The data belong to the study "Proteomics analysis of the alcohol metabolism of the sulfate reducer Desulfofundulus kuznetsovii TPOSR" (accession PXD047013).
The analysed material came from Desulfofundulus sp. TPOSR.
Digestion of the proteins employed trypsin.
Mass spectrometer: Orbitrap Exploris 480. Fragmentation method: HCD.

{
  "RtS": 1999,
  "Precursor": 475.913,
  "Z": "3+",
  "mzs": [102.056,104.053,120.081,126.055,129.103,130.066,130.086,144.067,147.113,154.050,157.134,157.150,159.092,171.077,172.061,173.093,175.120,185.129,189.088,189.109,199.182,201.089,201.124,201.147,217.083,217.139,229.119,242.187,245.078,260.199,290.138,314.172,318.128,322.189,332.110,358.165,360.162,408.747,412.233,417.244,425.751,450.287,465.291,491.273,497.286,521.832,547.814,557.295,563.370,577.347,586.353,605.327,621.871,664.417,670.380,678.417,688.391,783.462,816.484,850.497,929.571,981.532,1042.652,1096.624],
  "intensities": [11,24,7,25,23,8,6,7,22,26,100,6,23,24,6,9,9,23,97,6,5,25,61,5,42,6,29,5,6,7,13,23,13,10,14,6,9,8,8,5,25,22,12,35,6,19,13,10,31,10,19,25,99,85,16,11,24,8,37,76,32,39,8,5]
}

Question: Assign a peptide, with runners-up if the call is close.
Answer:
1. SEDIMWTIKFR: 99%

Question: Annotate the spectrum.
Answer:
ion	m/z
y1	175.120
y2	322.189
y3	450.287
y4	563.370
y5	664.417
y6	850.497
y6^2+	425.751
y7	981.532
y7^2+	491.273
y8^2+	547.814
y9^2+	605.327
b2	217.083
b3	332.110
a2	189.088
int. DI-CO	201.124
int. DI	229.119
int. IK	242.187
int. ED	245.078
int. MW	318.128
int. EDI	358.165
int. DIM	360.162
Imm-E	102.056
Imm-M	104.053
Imm-F	120.081
Imm-W	159.092